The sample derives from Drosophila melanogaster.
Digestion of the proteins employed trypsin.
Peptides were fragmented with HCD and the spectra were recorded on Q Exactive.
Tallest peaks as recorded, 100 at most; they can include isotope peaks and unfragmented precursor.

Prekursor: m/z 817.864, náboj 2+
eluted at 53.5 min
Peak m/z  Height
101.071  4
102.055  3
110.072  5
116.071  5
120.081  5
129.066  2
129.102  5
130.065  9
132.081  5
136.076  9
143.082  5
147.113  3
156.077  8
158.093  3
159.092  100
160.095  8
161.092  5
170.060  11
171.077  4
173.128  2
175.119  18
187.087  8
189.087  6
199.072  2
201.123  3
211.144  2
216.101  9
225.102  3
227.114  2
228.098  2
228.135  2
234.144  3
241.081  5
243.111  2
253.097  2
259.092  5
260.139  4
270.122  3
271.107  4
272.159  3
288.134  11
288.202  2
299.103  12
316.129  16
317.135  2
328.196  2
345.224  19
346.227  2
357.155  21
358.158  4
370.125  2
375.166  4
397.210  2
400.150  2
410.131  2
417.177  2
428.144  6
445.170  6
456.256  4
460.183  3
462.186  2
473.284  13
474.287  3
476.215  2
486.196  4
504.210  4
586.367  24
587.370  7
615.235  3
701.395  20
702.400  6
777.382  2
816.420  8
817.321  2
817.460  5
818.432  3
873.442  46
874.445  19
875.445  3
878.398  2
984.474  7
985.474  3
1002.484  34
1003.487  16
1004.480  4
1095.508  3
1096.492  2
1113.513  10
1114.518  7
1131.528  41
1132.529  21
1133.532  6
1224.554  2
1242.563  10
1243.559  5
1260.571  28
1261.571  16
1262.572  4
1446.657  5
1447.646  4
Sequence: STWEEEGDDIQGLR
Certainty: highly likely, 90%
Other candidates: nothing close
Modified residues: none
Monoisotopic mass: 1633.7220 Da
Measured neutral mass: 1633.713 Da
Matched peaks:
175.119: y1
288.202: y2
345.224: y3
473.284: y4
586.367: y5
701.395: y6
873.442: y8
1002.484: y9
1131.528: y10
1260.571: y11
1446.657: y12
189.087: b2
375.166: b3
504.210: b4
158.093: y1-NH3
328.196: y3-NH3
456.256: y4-NH3
984.474: y9-H2O
1113.513: y10-H2O
1242.563: y11-H2O
171.077: b2-H2O
357.155: b3-H2O
486.196: b4-H2O
615.235: b5-H2O
161.092: a2
476.215: a4
241.081: EE-H2O internal
259.092: EE internal
260.139: TW-CO internal
270.122: TW-H2O internal
288.134: TW internal
316.129: WE internal
417.177: TWE internal
445.170: WEE internal
101.071: Imm-Q
102.055: Imm-E
159.092: Imm-W
160.095: Imm-W iso1
317.135: WE internal iso1
346.227: y3 iso1
358.158: b3-H2O iso1
474.287: y4 iso1
587.370: y5 iso1
702.400: y6 iso1
874.445: y8 iso1
875.445: y8 iso2
985.474: y9-H2O iso1
1003.487: y9 iso1
1114.518: y10-H2O iso1
1132.529: y10 iso1
1133.532: y10 iso2
1243.559: y11-H2O iso1
1261.571: y11 iso1
1262.572: y11 iso2